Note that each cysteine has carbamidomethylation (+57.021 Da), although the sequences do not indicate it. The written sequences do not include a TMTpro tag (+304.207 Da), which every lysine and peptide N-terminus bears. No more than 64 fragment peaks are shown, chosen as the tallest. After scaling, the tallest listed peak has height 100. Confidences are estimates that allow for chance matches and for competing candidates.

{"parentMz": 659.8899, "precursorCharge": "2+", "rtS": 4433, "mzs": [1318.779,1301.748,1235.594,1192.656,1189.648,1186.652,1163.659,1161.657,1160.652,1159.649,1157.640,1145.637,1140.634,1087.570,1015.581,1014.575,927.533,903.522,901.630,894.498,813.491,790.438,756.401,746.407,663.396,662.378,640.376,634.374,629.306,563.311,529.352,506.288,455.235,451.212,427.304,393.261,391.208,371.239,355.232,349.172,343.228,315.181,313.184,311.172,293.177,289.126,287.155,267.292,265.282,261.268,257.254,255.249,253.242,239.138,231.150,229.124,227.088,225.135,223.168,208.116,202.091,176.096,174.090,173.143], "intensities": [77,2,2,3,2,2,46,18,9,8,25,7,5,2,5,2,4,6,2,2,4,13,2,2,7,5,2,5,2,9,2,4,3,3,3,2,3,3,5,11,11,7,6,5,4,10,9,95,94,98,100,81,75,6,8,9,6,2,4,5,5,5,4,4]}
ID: SNGVQLLQR, probable
Formula: C50[13C]7H100N16[15N]2O17 | Calculated monoisotopic mass: 1317.7689 Da | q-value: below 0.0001 | Observed mass: 1317.765 Da | Residues the ladder does not order: L7-R9
Peak labels: b2 = 506.288, b3 = 563.311, y5-NH3 = 640.376, b4 = 662.378, b5 = 790.438, y7 = 813.491, b6 = 903.522, y8 = 927.533, parent = 1318.779

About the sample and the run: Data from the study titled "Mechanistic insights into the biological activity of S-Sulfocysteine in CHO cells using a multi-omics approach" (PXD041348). The sample is from Cricetulus griseus. Sample details: run type: fraction series; strain: CHO-K1 GS; material: cells; extract: tryptic peptides, high pH reversed-phase fraction; fraction: fraction 3. Digestion: trypsin. MS used: timsTOF Pro.